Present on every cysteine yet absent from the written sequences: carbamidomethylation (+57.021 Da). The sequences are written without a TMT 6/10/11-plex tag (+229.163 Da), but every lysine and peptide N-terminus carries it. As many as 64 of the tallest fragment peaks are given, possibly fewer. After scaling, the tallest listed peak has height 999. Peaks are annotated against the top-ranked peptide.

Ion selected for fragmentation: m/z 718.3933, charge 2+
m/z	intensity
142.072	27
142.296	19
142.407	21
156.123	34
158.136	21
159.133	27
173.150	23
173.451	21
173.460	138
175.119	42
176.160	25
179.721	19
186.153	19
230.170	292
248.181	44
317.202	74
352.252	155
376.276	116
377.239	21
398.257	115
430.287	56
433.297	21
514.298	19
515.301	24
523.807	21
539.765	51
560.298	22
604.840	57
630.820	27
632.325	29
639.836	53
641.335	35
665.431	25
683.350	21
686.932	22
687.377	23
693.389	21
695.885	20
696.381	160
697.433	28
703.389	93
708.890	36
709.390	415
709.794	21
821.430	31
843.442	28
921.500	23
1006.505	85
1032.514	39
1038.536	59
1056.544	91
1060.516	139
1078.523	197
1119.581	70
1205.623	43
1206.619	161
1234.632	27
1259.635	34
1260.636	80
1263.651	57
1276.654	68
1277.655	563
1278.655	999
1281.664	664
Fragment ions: 230.170 = whole tag, 317.202 = b1, 376.276 = y1, 430.287 = b2, 560.298 = y7²⁺, 709.390 = parent-H2O²⁺, 843.442 = y5, 1006.505 = y6, 1032.514 = a7, 1060.516 = b7, 1119.581 = y7
Interpretation: SIYSQTEK with a sodium ion in place of a proton (+21.982 Da) (unlocalised) (35%) or something else (65%)
Precursor neutral mass: 1434.772 Da

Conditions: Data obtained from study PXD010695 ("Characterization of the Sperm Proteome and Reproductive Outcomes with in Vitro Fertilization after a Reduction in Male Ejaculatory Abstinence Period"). The biological source of the sample is Homo sapiens. Conditions of this sample: material: sperm from semen; clinical group: normal. Digestion enzyme: trypsin. Mass spectrometer Orbitrap Fusion, fragmentation HCD.